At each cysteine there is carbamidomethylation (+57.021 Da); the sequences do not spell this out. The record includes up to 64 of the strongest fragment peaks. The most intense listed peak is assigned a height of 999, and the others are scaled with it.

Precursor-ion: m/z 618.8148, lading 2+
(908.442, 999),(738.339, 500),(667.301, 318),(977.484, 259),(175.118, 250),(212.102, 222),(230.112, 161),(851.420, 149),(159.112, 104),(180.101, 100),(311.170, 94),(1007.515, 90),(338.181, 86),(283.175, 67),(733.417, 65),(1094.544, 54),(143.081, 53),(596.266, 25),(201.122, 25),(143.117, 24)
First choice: ASAVGLAAEEYR [90%]; alternatively AASVGLAAEEYR [5%]
The peaks leave doubt about the order of one residue pair.
Modified residues: none
Error: +0.3 ppm
Bonds covered: 8 of 11
Order not fixed by the main ion series: A1-A3
Peak assignments for the leading candidate: int. AA 143.08 | y1 175.12 | b3-H2O 212.10 | b3 230.11 | b4-H2O 311.17 | y2 338.18 | y4 596.27 | y5 667.30 | y6 738.34 | y7 851.42 | y8 908.44 | y9 1007.52

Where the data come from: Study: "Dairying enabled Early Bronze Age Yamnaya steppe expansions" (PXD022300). Conditions of this sample: organism: Homo sapiens; material: dental calculus (ancient). Protein digestion was performed with trypsin. Instrument | Q Exactive HF.